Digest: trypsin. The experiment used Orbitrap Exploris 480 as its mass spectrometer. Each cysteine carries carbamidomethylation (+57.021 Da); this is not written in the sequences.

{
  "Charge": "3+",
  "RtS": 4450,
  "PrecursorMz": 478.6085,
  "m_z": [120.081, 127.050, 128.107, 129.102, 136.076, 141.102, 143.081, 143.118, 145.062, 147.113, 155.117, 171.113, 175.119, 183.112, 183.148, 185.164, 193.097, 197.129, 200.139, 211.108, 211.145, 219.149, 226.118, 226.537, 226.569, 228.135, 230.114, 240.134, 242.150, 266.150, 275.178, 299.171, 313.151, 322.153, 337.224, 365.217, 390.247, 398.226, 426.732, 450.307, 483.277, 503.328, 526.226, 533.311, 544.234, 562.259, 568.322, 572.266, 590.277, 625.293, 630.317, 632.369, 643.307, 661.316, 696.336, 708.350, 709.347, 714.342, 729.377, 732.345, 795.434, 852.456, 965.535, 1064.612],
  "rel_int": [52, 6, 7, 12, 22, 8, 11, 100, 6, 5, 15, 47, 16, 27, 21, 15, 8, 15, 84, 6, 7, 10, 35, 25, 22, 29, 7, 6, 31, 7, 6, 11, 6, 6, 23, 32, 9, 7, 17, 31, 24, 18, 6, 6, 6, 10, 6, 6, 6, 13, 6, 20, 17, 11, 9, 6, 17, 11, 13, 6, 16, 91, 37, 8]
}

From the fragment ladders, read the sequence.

The precursor at m/z 478.6085, charge 3+, has a neutral mass of 1432.804 Da.

From a start of water plus a proton (19.018), the y ions read from the C-terminal end:
y1 175.119: +156.101 = R
y3 390.247: +215.128 = a gap, perhaps K + S
y4 503.328: +113.081 = L/I
y5 632.369: +129.041 = E
y6 795.434: +163.065 = Y
y7 852.456: +57.022 = G
y8 965.535: +113.079 = L/I
y9 1064.612: +99.077 = V
What is left from the last y ion to MH+: 369.20 = a gap that this step does not resolve

b series (read from the N-terminus; start 1.007, a proton):
b2 228.135: +227.128 = a gap, perhaps A + R, or L/I + N, or Q + V
b3 299.171: +71.036 = A

Across the two ladders, b 299.171 to the complement of y 1064.612: 71.04 = A

Reading, N- to C-terminus: <227.128>AAVLGYEL<215.128>R (unresolved stretches are given as masses). Any L could be I.

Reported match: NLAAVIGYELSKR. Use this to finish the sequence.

NL accounts for the 227.128 gap (calc. 227.127).
SK accounts for the 215.128 gap (calc. 215.127).
The whole peptide comes to 1432.804 Da, against 1432.804 measured.

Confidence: 99%
Peak identities: 136.076 immonium Y | 175.119 y1+ | 200.139 a2+ | 211.108 b2-NH3+ | 228.135 b2+ | 242.150 int. AAV | 299.171 b3+ | 390.247 y3+ | 398.226 y6++ | 426.732 y7++ | 483.277 y8++ | 503.328 y4+ | 568.322 y10++ | 632.369 y5+ | 795.434 y6+ | 852.456 y7+ | 965.535 y8+ | 1064.612 y9+